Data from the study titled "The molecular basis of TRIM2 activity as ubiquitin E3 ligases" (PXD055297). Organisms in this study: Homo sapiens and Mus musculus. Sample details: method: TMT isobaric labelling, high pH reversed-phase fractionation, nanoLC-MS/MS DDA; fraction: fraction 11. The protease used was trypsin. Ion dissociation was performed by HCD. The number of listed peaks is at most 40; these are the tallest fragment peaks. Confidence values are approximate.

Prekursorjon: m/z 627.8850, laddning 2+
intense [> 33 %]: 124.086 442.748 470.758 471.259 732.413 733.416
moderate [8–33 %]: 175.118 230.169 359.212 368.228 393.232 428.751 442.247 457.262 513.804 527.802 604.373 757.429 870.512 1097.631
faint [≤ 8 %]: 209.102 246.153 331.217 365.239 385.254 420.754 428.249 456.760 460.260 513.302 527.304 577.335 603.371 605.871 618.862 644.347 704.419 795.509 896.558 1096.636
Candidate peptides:
1. [TMT6plex]-ETPSLLPLR [0.99]
Mods: a TMT 6/10/11-plex tag on the N-terminus | Chemical formula: C54[13C]4H100N13[15N]O16 | Mass error: +0.7 ppm | Bonds covered: 6 of 8 | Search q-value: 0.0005 | Protein match: Paladin (Pald1, P70261) | Protein positions: 294-302
Assigned peaks: 175.118 y1 +R, 385.254 y3 +PL, 795.509 y7, 896.558 y8 +T, 359.212 b1 +[TMT6plex]-E, 460.260 b2 +T, 644.347 b4 +PS, 757.429 b5 +L, 870.512 b6 +L, 368.228 y3-NH3, 442.247 b2-H2O, 331.217 a1, 230.169 cleaved tag